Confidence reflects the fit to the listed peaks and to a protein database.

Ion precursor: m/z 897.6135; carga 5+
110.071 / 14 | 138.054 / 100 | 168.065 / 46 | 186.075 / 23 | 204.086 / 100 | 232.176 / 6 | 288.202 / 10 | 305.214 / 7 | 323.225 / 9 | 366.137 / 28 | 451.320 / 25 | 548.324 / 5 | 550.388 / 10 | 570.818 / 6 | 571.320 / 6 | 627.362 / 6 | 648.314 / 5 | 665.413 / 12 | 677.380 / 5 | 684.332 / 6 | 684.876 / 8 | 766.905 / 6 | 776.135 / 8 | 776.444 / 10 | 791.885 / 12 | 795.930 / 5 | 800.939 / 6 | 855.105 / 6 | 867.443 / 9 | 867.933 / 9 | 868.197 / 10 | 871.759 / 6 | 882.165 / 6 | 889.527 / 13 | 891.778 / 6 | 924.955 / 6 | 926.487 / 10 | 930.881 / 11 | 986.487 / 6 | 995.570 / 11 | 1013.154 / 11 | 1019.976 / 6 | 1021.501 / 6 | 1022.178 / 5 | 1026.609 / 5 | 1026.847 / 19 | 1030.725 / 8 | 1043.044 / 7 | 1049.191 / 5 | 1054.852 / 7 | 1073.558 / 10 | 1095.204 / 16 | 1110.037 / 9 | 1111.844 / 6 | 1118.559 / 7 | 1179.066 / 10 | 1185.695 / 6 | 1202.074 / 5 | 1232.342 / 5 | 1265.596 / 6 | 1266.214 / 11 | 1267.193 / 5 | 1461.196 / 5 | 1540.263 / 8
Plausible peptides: not identified

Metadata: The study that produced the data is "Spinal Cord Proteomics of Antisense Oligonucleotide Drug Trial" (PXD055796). Species sampled: Homo sapiens. Sample conditions: run type: fraction series; material: spinal cord tissue; extract: high-pH reversed-phase peptide fraction; fraction: 57. Digested with trypsin. Measured on Orbitrap Astral (HCD).